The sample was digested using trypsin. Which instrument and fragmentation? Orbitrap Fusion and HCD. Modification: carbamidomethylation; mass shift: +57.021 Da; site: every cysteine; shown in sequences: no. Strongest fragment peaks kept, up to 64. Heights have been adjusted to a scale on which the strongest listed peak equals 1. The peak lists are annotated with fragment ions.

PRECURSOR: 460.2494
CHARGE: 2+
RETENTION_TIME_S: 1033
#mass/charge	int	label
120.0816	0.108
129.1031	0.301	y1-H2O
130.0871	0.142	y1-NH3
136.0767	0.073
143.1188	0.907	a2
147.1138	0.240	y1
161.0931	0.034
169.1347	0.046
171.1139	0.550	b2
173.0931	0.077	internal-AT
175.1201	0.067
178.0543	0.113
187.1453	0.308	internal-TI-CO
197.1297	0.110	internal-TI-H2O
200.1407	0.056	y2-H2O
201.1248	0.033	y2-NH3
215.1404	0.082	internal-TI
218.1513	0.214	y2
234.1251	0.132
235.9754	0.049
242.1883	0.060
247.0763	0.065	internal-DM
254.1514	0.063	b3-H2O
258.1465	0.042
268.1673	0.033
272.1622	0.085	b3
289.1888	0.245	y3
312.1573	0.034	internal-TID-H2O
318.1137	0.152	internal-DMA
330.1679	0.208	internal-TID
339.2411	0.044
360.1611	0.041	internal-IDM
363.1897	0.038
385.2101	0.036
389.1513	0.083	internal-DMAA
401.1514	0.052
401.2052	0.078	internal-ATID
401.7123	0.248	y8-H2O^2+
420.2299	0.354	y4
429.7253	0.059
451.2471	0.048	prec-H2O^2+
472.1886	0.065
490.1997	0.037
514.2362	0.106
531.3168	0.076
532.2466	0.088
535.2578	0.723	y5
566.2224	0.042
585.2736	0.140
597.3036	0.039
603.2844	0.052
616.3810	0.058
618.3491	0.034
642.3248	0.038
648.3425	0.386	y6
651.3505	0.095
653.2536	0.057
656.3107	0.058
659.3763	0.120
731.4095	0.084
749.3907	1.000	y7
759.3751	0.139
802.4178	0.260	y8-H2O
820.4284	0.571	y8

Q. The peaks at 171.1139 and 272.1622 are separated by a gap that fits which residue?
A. Here the gap is 101.0483, a match for threonine (T) with its residue mass of 101.0477.

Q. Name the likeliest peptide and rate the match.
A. VATIDMAAK 99%

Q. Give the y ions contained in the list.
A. y1, y2, y3, y4, y5, y6, y7 and y8.

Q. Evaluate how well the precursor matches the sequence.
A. Calculated m/z 460.2495 implies an error of -0.2 ppm.

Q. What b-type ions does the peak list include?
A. b2 and b3.